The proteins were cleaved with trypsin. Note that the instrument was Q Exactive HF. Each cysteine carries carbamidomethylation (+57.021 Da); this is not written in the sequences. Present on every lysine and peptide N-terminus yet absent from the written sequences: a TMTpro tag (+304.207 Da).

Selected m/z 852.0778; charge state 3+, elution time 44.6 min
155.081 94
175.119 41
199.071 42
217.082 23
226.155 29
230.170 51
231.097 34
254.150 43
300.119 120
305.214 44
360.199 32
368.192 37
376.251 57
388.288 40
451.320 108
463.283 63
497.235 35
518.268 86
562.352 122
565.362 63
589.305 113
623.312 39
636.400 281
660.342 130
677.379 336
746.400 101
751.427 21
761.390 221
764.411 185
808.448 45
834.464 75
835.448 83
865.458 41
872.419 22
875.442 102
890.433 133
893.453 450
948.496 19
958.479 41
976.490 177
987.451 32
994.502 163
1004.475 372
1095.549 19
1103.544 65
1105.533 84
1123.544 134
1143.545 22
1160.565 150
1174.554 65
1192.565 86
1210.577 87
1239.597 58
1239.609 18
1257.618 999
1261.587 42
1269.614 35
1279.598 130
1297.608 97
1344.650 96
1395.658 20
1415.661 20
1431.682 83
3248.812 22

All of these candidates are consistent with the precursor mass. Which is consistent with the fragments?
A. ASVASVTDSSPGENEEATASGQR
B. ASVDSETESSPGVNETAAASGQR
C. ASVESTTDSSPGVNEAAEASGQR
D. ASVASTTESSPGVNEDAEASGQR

B - ASVDSETESSPGVNETAAASGQR. Matched b and y ions per candidate: 6 for A, 23 for B, 8 for C and 6 for D.

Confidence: near certain
Ions assigned: 1257.62 is y13, 893.45 is b6, 1004.48 is y10, 677.38 is b4, 761.39 is y8, 764.41 is b5, 976.49 is b7-H2O, 994.50 is b7, 1160.57 is y12, 1123.54 is b8, 890.43 is y9, 1279.60 is b10-H2O, 660.34 is y7, 562.35 is b3, 589.31 is y6, 875.44 is b6-H2O, 746.40 is b5-H2O, 1297.61 is b10, 1344.65 is y14, 155.08 is int(PG), 1210.58 is b9, 1192.57 is b9-H2O, 518.27 is y5, 1105.53 is b8-H2O, 1431.68 is y15, 1103.54 is y11, 463.28 is b2, 376.25 is b1, 305.21 is tag ion, 254.15 is int(PGV), 199.07 is int(SE-H2O), 175.12 is y1, 865.46 is a6, 368.19 is int(PGVN), 1269.61 is a10, 497.24 is int(PGVNE), 231.10 is int(ET), 987.45 is y10-NH3, 360.20 is y3, 217.08 is int(SE), 872.42 is y9-H2O, 1143.55 is y12-NH3, 1095.55 is a8, 1239.61 is y13-H2O